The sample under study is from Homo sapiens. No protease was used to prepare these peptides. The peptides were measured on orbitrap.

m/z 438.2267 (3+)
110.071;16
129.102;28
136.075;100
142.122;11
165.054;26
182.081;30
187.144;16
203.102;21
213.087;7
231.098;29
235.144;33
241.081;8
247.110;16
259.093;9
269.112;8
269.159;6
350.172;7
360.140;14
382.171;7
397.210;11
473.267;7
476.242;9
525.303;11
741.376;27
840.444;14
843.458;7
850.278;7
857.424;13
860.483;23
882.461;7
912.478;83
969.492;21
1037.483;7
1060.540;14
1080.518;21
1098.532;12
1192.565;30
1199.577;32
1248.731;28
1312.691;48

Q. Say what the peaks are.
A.
136.075,Imm-Y
182.081,y1
187.144,a2
269.112,y2
360.140,int(TEE)
397.210,y3
476.242,y8-H2O++
525.303,y4
741.376,y6
840.444,y7
969.492,y8
1080.518,y9-H2O
1098.532,y9
1199.577,y10

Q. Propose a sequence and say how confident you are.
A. LTEEVSEKKSY 99%